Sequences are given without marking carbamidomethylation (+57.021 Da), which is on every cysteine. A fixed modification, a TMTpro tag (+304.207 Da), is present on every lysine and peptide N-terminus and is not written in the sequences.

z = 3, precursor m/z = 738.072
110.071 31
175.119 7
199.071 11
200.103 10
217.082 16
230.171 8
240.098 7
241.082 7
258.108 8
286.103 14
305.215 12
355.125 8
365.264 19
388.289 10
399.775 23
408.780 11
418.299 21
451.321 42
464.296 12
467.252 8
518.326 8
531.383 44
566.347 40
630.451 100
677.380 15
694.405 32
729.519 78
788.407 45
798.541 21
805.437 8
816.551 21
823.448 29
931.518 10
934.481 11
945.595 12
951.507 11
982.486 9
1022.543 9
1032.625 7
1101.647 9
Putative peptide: VNIN(deam)GGAVSLGHPIGMSGAR
Confidence: 0.20
Competing matches: VNINGGAVSLGHPIGMSGAR isolated at M+1 (0.20)
Observed mass: 2211.194 Da
What each peak is (best match):
110.071 31 H immonium
175.119 7 y1
199.071 11 ?
200.103 10 ?
217.082 16 ?
230.171 8 ?
240.098 7 ?
241.082 7 ?
258.108 8 ?
286.103 14 ?
305.215 12 cleaved tag
355.125 8 ?
365.264 19 ?
388.289 10 ?
399.775 23 ?
408.780 11 ?
418.299 21 ?
451.321 42 ?
464.296 12 ?
467.252 8 ?
518.326 8 b2
531.383 44 ?
566.347 40 ?
630.451 100 ?
677.380 15 ?
694.405 32 ?
729.519 78 ?
788.407 45 y8
798.541 21 ?
805.437 8 ?
816.551 21 ?
823.448 29 ?
931.518 10 b7
934.481 11 ?
945.595 12 ?
951.507 11 ?
982.486 9 y10
1022.543 9 ?
1032.625 7 ?
1101.647 9 ?

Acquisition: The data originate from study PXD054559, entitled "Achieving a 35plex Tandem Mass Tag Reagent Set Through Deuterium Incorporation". The biological source of the sample is Homo sapiens. Sample conditions: material: cells. The digestion used trypsin. The data were collected using HCD fragmentation.